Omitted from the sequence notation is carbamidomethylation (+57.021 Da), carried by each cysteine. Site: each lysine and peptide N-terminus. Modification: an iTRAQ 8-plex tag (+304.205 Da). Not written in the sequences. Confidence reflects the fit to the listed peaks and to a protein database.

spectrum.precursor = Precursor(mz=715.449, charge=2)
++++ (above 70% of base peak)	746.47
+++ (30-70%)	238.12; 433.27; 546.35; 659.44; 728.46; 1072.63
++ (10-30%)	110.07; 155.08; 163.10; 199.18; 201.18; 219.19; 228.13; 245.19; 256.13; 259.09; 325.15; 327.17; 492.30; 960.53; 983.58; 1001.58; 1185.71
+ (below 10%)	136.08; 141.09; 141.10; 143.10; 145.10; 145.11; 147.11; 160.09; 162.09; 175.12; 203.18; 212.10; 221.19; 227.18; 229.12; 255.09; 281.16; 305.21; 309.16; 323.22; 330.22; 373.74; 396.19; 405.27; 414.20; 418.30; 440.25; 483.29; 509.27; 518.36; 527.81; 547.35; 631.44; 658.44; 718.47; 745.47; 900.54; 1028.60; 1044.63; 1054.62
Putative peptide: QLLSPGTALIL
Conf.: almost certain, 99%
PTMs: only the fixed ones
Explained intensity: 64%
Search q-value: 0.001
From protein: Plectin (PLEC, Q15149)
Neutral mass: 1428.883 Da
Order not fixed by the main ion series: P5-G6
What each peak is: y2 = 245.19 | b1 = 433.27 | b2 = 546.35 | b3 = 659.44 | b4 = 746.47 | b6 = 900.54 | b7 = 1001.58 | b8 = 1072.63 | b9 = 1185.71 | y2-H2O = 227.18 | b4-H2O = 728.46 | b7-H2O = 983.58 | b8-H2O = 1054.62 | a1 = 405.27 | a2 = 518.36 | a3 = 631.44 | a4 = 718.47 | a8 = 1044.63 | int PG = 155.08 | int PGT-H2O = 238.12 | int PGT = 256.13 | int PGTA = 327.17 | whole tag = 305.21

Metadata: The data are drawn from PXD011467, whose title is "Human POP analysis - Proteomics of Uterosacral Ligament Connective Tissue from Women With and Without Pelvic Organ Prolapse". organism=Homo sapiens. Recorded for this sample: material: uterosacral ligament connective tissue. Protease used: trypsin. Mass spectrometer: Q Exactive.